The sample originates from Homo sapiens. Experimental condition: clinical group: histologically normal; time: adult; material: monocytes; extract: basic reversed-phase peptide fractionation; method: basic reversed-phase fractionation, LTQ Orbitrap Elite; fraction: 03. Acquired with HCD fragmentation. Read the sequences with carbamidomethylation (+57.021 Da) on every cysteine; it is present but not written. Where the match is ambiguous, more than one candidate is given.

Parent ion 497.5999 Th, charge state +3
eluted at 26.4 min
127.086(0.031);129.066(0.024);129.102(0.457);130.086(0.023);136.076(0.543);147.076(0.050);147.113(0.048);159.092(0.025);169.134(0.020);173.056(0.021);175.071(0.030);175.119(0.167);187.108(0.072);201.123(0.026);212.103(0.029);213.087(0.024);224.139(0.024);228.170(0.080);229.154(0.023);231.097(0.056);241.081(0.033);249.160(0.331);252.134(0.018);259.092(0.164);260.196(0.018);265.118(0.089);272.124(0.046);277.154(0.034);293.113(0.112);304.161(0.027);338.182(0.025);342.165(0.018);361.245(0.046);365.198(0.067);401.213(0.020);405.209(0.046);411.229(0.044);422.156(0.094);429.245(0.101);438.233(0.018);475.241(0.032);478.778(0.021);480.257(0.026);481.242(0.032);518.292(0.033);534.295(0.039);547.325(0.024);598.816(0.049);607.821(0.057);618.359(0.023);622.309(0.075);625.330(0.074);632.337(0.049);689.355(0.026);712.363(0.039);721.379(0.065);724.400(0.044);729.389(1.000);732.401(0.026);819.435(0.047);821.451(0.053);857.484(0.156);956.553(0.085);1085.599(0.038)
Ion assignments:
729.389 y6
136.076 immonium Y
249.160 a2
175.119 y1
259.092 int. EE
857.484 y7
293.113 int. YE
429.245 y7++
422.156 int. YEE
265.118 int. YE-CO
956.553 y8
228.170 int. VK
365.198 y6++
607.821 y10++
231.097 int. TE
632.337 y5
598.816 y10-H2O++
405.209 y3
712.363 y6-NH3
534.295 y9-H2O++
1085.599 y9
277.154 b2
518.292 y4
241.081 int. EE-H2O
212.103 int. PN
304.161 y2
689.355 y11++
213.087 int. TE-H2O
478.778 y8++
Best candidate: LYEEVKPNLTER
Assignment confidence: secure, 99%
Modifications: none
Elemental formula: C66H107N17O22
Share of listed intensity explained: 69%
Backbone bonds with an ion: 11 of 11
Residues the ladder does not order: none